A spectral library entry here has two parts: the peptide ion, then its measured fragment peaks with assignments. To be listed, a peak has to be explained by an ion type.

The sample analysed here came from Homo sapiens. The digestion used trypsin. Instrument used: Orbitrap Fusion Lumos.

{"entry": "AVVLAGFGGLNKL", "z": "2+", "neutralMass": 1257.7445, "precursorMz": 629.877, "peak_list": {"120.080": [40, "imm(F)"],"143.117": [97, "a2"],"171.112": [100, "b2"],"242.149": [16, "int. LAG"],"260.195": [14, "y2"],"270.181": [92, "b3"],"284.196": [23, "int. VLA"],"341.219": [20, "int. VLAG"],"374.239": [19, "y3"],"383.266": [21, "b4"],"544.347": [16, "y5"],"601.372": [26, "y6"],"788.442": [21, "y8-NH3"],"805.453": [80, "y8"],"859.462": [21, "y9-NH3"],"876.492": [99, "y9"],"989.578": [54, "y10"],"1088.646": [27, "y11"]}}
Match confidence: 99%

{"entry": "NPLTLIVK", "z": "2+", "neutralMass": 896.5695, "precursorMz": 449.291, "peak_list": {"129.102": [40, "y1-H2O"],"130.086": [30, "y1-NH3"],"147.112": [77, "y1"],"184.107": [16, "a2"],"195.076": [15, "b2-NH3"],"212.103": [12, "b2"],"246.180": [50, "y2"],"308.159": [15, "b3-NH3"],"310.212": [11, "int. LTL-H2O"],"328.223": [20, "int. LTL"],"359.265": [33, "y3"],"392.270": [46, "y7 2+"],"425.276": [13, "int. PLTL"],"472.348": [28, "y4"],"555.387": [11, "y5-H2O"],"573.397": [100, "y5"],"686.481": [46, "y6"]}}
Match confidence: 99%

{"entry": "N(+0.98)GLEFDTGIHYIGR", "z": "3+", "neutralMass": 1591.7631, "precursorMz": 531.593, "peak_list": {"136.075": [28, "imm(Y)"],"145.061": [17, "a2"],"173.055": [15, "b2"],"175.119": [34, "y1"],"232.140": [20, "y2"],"254.149": [26, "int. TGI-H2O"],"258.144": [26, "a3"],"272.160": [63, "int. TGI"],"286.140": [13, "b3"],"323.176": [34, "y5 2+"],"345.224": [22, "y3"],"458.753": [55, "y8 2+"],"507.265": [13, "y9-H2O 2+"],"508.287": [50, "y4"],"516.267": [34, "y9 2+"],"580.794": [13, "y10-H2O 2+"],"589.801": [56, "y10 2+"],"645.340": [100, "y5"],"654.325": [26, "y11 2+"],"815.449": [35, "y7"],"916.502": [33, "y8"],"1031.529": [30, "y9"]}}
Match confidence: 98%

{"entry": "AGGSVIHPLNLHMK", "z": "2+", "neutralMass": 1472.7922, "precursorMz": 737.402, "peak_list": {"129.066": [4, "b2"],"129.102": [7, "y1-H2O"],"130.086": [4, "y1-NH3"],"147.112": [10, "y1"],"186.087": [9, "b3"],"223.155": [4, "int. IH-CO"],"235.118": [4, "int. HP"],"251.150": [10, "int. IH"],"255.108": [12, "b4-H2O"],"269.106": [8, "int. HM"],"273.119": [11, "b4"],"278.153": [22, "y2"],"301.150": [4, "int. GGSV"],"325.187": [7, "int. PLN"],"341.219": [4, "int. LNL"],"344.193": [13, "a5"],"354.177": [23, "b5-H2O"],"372.187": [19, "b5"],"415.212": [20, "y3"],"438.269": [6, "int. PLNL"],"457.277": [18, "a6"],"467.262": [7, "b6-H2O"],"485.270": [6, "b6"],"495.270": [12, "y8 2+"],"528.293": [5, "y4"],"575.329": [21, "int. PLNLH"],"594.335": [16, "a7"],"598.831": [9, "b12 2+"],"604.322": [6, "b7-H2O"],"622.331": [26, "b7"],"642.340": [10, "y5"],"706.369": [10, "int. PLNLHM"],"755.422": [8, "y6"],"852.475": [100, "y7"],"946.509": [12, "b10"],"989.535": [39, "y8"],"1031.592": [5, "a11"],"1059.594": [28, "b11"],"1102.617": [19, "y9"],"1196.645": [9, "b12"]}}
Match confidence: 99%

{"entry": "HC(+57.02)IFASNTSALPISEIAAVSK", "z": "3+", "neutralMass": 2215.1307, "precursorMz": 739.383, "peak_list": {"173.128": [25, "int. IS-CO"],"183.149": [28, "int. LP-CO"],"201.123": [21, "int. IS"],"211.144": [19, "int. LP"],"234.145": [10, "y2"],"298.100": [8, "b2"],"427.218": [8, "int. PISE"],"500.721": [15, "b9-H2O 2+"],"507.792": [16, "y10 2+"],"558.249": [15, "b4"],"629.289": [21, "b5"],"698.304": [11, "b6-H2O"],"716.324": [13, "b6"],"717.411": [10, "y7"],"804.447": [32, "y8"],"830.365": [13, "b7"],"917.521": [10, "y9"],"931.420": [12, "b8"],"951.513": [10, "y19-NH3 2+"],"1000.429": [19, "b9-H2O"],"1014.581": [100, "y10"],"1071.486": [15, "b10-H2O"],"1089.476": [25, "b10"],"1202.567": [16, "b11"]}}
Match confidence: 99%